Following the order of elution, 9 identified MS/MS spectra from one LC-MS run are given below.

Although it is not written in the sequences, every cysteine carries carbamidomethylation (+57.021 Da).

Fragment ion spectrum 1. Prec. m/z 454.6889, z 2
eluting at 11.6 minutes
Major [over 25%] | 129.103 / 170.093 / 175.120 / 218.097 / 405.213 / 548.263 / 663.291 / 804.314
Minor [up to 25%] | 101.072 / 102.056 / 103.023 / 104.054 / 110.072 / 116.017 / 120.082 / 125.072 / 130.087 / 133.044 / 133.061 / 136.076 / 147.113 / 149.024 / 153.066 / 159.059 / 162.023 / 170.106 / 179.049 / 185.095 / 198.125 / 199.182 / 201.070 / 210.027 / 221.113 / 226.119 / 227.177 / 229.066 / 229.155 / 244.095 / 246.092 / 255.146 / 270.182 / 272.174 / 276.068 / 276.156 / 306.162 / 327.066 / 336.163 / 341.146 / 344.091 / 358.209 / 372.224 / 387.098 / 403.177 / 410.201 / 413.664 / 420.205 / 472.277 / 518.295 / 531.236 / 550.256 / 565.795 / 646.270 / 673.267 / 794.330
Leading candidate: NMDQNMR
Confidence: very high, 99%
Alternative assignments: none
Monoisotopic mass: 907.3640 Da; Backbone bonds with an ion: 6 of 6
Labelled peaks: 663.291 [y5], 548.263 [y4], 218.097 [a2], 175.120 [y1], 104.054 [M immonium], 246.092 [b2], 420.205 [y3], 229.066 [b2-NH3], 531.236 [y4-NH3], 101.072 [Q immonium], 306.162 [y2], 794.330 [y6], 646.270 [y5-NH3], 403.177 [y3-NH3], 344.091 [b3-NH3]

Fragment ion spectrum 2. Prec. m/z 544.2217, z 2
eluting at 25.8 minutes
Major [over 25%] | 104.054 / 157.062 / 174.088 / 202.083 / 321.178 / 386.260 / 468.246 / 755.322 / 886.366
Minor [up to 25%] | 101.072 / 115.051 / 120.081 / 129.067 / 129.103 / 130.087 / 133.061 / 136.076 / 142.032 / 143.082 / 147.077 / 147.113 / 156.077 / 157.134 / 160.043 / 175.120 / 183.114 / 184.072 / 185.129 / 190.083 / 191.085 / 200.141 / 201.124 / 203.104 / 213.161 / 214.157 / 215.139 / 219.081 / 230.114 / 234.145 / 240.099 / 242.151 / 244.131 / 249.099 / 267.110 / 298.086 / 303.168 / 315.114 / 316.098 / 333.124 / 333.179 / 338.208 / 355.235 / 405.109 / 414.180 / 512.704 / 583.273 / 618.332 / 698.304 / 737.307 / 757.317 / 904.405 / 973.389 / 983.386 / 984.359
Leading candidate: NSMGDDFSSK
Confidence: very high, 99%
Alternative assignments: none
Monoisotopic mass: 1086.4288 Da; Backbone bonds with an ion: 9 of 9
Labelled peaks: 755.322 [y7], 174.088 [a2], 104.054 [M immonium], 886.366 [y8], 202.083 [b2], 468.246 [y4], 321.178 [y3], 234.145 [y2], 129.103 [y1-H2O], 583.273 [y5], 147.113 [y1], 191.085 [internal SM-CO], 698.304 [y6], 184.072 [b2-H2O], 303.168 [y3-H2O], 333.124 [b3], 315.114 [b3-H2O], 130.087 [y1-NH3], 973.389 [y9], 120.081 [F immonium], 737.307 [y7-H2O], 219.081 [internal SM], 316.098 [b3-NH3]

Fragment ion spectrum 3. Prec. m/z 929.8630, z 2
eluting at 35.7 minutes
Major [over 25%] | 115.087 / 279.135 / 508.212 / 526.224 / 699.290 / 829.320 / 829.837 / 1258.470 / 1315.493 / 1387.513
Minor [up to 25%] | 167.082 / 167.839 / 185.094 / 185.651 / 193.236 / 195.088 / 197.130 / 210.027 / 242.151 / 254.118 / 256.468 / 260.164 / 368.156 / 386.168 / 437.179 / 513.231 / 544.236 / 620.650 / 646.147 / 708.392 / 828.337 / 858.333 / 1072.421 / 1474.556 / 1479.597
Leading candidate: SGGPSSAGGEDEEEGHDEL
Confidence: high, 90%
Alternative assignments: none
Monoisotopic mass: 1857.7137 Da; Backbone bonds with an ion: 7 of 18
Labelled peaks: 1315.493 [y12], 829.320 [y16++], 699.290 [y6], 526.224 [b7-H2O], 1258.470 [y11], 386.168 [b5], 513.231 [y4], 368.156 [b5-H2O], 828.337 [y7], 544.236 [b7]

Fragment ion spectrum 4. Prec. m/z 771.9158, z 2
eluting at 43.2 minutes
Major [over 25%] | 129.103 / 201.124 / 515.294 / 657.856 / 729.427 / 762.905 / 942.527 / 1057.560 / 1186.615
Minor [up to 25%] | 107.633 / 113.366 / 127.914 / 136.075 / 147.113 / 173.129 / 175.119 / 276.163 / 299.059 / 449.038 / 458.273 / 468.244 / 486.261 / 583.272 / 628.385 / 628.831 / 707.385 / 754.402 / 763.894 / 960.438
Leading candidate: EVKEDNVTLGPSVR
Confidence: high, 90%
Alternative assignments: none
Monoisotopic mass: 1541.8049 Da; Backbone bonds with an ion: 10 of 13
Labelled peaks: 729.427 [y7], 762.905 [precursor-H2O++], 657.856 [y12++], 515.294 [y5], 1186.615 [y11], 1057.560 [y10], 942.527 [y9], 201.124 [a2], 628.385 [y6], 175.119 [y1], 468.244 [b4-H2O], 458.273 [y4], 707.385 [y13++], 583.272 [b5-H2O], 486.261 [b4]

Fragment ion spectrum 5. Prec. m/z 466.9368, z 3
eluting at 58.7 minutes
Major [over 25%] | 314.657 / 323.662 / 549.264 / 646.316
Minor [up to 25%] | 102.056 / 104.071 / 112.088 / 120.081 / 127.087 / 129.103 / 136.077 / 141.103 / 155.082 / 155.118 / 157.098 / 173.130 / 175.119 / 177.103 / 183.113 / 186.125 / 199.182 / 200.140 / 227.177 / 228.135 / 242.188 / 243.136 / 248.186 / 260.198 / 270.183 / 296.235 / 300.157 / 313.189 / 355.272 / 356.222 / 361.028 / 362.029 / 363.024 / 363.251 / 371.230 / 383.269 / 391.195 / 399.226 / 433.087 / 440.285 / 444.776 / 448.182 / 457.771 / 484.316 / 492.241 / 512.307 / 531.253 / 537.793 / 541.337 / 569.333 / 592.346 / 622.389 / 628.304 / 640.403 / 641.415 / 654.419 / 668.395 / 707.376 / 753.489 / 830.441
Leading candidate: IKILEGVPGTSER
Confidence: very high, 99%
Alternative assignments: none
Monoisotopic mass: 1397.7878 Da; Backbone bonds with an ion: 8 of 12
Labelled peaks: 323.662 [y6++], 646.316 [y6], 549.264 [y5], 314.657 [y6-H2O++], 129.103 [internal GV-CO], 175.119 [y1], 492.241 [y4], 155.082 [internal PG], 654.419 [b6], 753.489 [b7], 531.253 [y5-H2O], 628.304 [y6-H2O], 127.087 [internal PG-CO], 399.226 [internal LEGV], 391.195 [y3], 227.177 [internal IL], 242.188 [b2], 102.056 [E immonium], 243.136 [internal LE], 157.098 [internal GV], 199.182 [internal IL-CO], 300.157 [internal LEG], 484.316 [internal KILE], 355.272 [b3], 112.088 [R-NH3 immonium]

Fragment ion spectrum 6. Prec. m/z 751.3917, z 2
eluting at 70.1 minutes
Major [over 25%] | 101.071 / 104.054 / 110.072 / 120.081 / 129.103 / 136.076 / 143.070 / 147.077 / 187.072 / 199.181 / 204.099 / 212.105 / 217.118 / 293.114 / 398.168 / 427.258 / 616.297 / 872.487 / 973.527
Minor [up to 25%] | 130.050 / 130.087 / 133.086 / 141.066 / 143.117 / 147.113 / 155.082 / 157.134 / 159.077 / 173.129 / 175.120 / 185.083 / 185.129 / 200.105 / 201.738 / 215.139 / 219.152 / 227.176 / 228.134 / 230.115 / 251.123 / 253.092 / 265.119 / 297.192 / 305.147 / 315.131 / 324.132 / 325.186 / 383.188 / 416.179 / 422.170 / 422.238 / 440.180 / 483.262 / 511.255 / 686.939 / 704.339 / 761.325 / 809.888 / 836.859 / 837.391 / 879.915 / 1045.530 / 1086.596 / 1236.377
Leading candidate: DAQTITPEALESVK
Confidence: high, 90%
Alternative assignments: none
Monoisotopic mass: 1500.7672 Da; Backbone bonds with an ion: 5 of 13
Labelled peaks: 973.527 [y9], 398.168 [b4-H2O], 101.071 [Q immonium], 129.103 [y1-H2O], 187.072 [b2], 416.179 [b4], 147.113 [y1], 159.077 [a2], 511.255 [b5-H2O], 315.131 [b3], 130.087 [y1-NH3]

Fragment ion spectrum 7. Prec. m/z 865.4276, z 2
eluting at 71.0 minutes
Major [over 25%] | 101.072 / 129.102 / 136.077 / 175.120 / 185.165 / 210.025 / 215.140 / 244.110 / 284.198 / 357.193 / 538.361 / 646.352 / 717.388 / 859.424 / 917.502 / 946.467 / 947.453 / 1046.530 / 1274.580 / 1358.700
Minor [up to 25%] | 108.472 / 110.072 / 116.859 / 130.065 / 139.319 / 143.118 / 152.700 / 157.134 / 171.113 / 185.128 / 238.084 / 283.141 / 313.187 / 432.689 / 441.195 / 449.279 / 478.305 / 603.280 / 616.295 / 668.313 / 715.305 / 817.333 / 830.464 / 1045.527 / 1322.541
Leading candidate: GWLVDNVSPEASAQTR
Confidence: high, 90%
Alternative assignments: none
Monoisotopic mass: 1728.8431 Da; Backbone bonds with an ion: 7 of 15
Labelled peaks: 946.467 [y9], 859.424 [y8], 244.110 [b2], 357.193 [b3], 1274.580 [y12], 101.072 [Q immonium], 1046.530 [y10 13C], 175.120 [y1], 1045.527 [y10], 668.313 [b6-NH3], 616.295 [y6-NH3]

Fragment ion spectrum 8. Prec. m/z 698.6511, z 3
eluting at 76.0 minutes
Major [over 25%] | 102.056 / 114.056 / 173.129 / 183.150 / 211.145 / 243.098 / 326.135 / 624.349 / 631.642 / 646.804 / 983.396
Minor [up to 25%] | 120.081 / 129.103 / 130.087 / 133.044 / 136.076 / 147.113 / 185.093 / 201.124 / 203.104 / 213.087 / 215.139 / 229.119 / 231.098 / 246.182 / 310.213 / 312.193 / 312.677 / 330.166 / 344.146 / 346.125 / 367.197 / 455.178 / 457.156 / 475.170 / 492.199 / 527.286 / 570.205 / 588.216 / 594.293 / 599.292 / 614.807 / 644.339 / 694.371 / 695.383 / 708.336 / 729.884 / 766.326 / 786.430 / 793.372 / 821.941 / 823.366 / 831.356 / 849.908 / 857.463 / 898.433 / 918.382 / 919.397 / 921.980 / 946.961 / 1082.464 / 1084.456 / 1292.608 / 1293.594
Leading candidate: (+42.01)-AETEDITPLVCDNGSGM(+15.99)VK
Confidence: very high, 99%
Alternative assignments: none
Monoisotopic mass: 2092.9293 Da; Backbone bonds with an ion: 12 of 18
Labelled peaks: 102.056 [E immonium], 114.056 [b1], 983.396 [y9], 646.804 [y12++], 243.098 [b2], 326.135 [b3-H2O], 346.125 [internal TED], 344.146 [b3], 129.103 [y1-H2O], 1082.464 [y10], 455.178 [b4-H2O], 823.366 [y8], 133.044 [C(cam) immonium], 919.397 [y9-CH4SO], 147.113 [y1], 708.336 [y7], 1292.608 [y12], 594.293 [y6], 570.205 [b5-H2O], 312.193 [internal ITP], 614.807 [y12-CH4SO++], 130.087 [y1-NH3], 330.166 [internal DIT], 588.216 [b5], 475.170 [internal ETED], 310.213 [internal PLV], 644.339 [y7-CH4SO], 246.182 [y2], 492.199 [y9++]

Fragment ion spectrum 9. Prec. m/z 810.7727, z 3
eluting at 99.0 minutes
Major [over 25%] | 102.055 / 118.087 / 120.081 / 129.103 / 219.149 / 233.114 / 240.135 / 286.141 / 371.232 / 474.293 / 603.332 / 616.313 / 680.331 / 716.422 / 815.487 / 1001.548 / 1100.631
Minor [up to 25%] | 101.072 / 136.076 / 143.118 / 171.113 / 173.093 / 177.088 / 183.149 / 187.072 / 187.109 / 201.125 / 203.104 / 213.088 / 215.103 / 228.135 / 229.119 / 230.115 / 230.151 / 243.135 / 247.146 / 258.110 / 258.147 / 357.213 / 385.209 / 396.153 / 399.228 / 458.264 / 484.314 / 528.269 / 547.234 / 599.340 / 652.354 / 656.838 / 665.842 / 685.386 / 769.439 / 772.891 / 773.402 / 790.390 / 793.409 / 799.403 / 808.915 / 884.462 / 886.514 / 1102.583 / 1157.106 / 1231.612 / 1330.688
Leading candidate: TKDLGGLSTTQEVVDAVLEKLDV
Confidence: very high, 99%
Alternative assignments: none
Monoisotopic mass: 2429.2901 Da; Backbone bonds with an ion: 16 of 22
Labelled peaks: 474.293 [y4], 716.422 [y6], 118.087 [y1], 603.332 [y5], 233.114 [y2], 286.141 [internal DLG], 102.055 [E immonium], 1001.548 [y9], 616.313 [b12++], 1100.631 [y10], 815.487 [y7], 371.232 [internal LEK], 685.386 [b7], 101.072 [Q immonium], 886.514 [y8], 772.891 [b15++], 665.842 [b13++], 1157.106 [b22++], 258.147 [b5++], 357.213 [internal KDL], 1102.583 [b11], 385.209 [internal VVDA], 1231.612 [b12], 173.093 [b3++], 656.838 [b13-H2O++], 484.314 [internal LEKL], 215.103 [y2-H2O], 1330.688 [b13], 228.135 [internal LGG], 230.151 [b2], 399.228 [internal DAVL], 458.264 [b4], 799.403 [b16-H2O++]

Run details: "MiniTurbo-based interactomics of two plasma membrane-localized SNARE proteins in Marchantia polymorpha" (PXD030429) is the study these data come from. Source organism: Marchantia polymorpha. The study sets up miniTurbo-based proximity biotin labelling in the liverwort Marchantia polymorpha, using the plasma membrane SNARE proteins MpSYP12A and MpSYP13B as baits. Streptavidin pulldowns are compared with a Myc co-immunoprecipitation approach to identify candidate interactors of each SNARE. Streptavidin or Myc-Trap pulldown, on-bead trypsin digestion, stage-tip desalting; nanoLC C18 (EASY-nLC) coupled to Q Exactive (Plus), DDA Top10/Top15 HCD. The protease here was trypsin. MS2 spectra: HCD, acquired on Q Exactive.